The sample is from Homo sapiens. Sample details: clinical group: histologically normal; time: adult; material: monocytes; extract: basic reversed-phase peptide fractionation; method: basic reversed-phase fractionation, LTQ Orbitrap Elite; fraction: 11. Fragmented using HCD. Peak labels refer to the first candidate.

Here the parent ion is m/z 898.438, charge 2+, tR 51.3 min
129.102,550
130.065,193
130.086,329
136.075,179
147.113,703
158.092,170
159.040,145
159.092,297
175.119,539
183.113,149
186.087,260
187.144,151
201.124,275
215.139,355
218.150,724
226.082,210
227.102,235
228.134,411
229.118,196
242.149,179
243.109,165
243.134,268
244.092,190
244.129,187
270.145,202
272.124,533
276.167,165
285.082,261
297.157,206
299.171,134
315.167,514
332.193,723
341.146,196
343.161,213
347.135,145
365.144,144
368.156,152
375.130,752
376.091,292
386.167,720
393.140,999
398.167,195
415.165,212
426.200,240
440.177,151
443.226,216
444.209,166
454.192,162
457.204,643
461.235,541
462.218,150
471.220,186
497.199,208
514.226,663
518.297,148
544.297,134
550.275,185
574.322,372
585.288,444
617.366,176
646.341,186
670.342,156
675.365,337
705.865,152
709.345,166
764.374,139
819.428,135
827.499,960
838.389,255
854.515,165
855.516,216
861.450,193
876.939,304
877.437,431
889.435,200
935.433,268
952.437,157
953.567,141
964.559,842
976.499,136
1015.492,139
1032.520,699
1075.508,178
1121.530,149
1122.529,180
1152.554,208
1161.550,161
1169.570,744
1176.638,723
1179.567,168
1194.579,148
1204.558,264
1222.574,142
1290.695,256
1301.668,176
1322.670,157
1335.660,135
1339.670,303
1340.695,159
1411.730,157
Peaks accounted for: 147.113 is y1+ +K | 218.150 is y2+ +A | 332.193 is y3+ +N | 461.235 is y4+ +E | 574.322 is y5+ +L | 675.365 is y6+ +T | 861.450 is y7+ +W | 1032.520 is y9+ +GN | 1169.570 is y10+ +H | 585.288 is y10++ | 1339.670 is y12+ +GL | 670.342 is y12++ | 705.865 is y13++ +A | 819.428 is y15++ +LN | 159.040 is b1+ +(+43.01)-D | 272.124 is b2+ +L | 386.167 is b3+ +N | 457.204 is b4+ +A | 514.226 is b5+ +G | 764.374 is b7+ +LH | 935.433 is b9+ +GN | 129.102 is y1-H2O+ | 130.086 is y1-NH3+ | 201.124 is y2-NH3+ | 315.167 is y3-NH3+ | 443.226 is y4-H2O+ | 444.209 is y4-NH3+ | 1015.492 is y9-NH3+ | 1152.554 is y10-NH3+ | 368.156 is b3-H2O+ | 440.177 is b4-NH3+ | 497.199 is b5-NH3+ | 1204.558 is b11-H2O+ | 244.129 is a2+ | 889.435 is prec-H2O++ | 158.092 is int(NA-CO) | 186.087 is int(NA) | 187.144 is int(TL-CO) | 215.139 is int(TL) | 226.082 is int(EN-H2O) | 228.134 is int(LN) | 242.149 is int(AGL) | 243.109 is int(NAG) | 243.134 is int(LE) | 244.092 is int(EN) | 299.171 is int(LNA) | 159.092 is immonium W
Matches:
  (+43.01)-DLNAGLHGNWTLENAK, probability 0.99
Matched intensity: 53%
Taxon: Homo sapiens
Precursor neutral mass: 1794.861 Da
Order taken from the database: G8-N9